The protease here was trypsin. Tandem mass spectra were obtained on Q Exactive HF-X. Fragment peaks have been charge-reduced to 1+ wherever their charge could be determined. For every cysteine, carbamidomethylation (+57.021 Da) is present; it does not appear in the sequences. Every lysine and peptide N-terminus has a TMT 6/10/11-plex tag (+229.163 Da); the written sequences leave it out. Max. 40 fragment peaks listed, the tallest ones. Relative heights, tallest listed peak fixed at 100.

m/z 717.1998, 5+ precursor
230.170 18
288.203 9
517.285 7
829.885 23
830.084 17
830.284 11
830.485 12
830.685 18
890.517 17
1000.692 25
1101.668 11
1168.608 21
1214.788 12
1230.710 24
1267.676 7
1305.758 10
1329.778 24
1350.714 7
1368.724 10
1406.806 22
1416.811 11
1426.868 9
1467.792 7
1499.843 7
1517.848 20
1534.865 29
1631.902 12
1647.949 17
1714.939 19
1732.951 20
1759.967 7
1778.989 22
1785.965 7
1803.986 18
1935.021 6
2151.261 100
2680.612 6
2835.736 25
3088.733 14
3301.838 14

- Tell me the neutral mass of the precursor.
  Neutral mass: 3580.963 Da; formula: (m/z − 1.00728) × 5.

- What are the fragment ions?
  - 1534.865: y11
- 1230.710: b7
- 1329.778: b8
- 1778.989: y13
- 1406.806: y10
- 1732.951: b12
- 1517.848: b10
- 1714.939: b12-H2O
- 1803.986: b13
- 230.170: tag ion
- 1647.949: y12
- 1631.902: b11
- 1101.668: b6
- 1416.811: b9
- 1305.758: y9
- 288.203: y2
- 517.285: b3
- 1467.792: b21-NH3++
- 1785.965: b13-H2O
- 1499.843: b10-H2O
- 1935.021: b14

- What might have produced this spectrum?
  SAELNKEVSTNTAMIQTSKTEITELR, confident

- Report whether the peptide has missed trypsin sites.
  Yes, 2; the enzyme did not cut after K6 and K19.

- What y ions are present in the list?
  y2, y9, y10, y11, y12 and y13.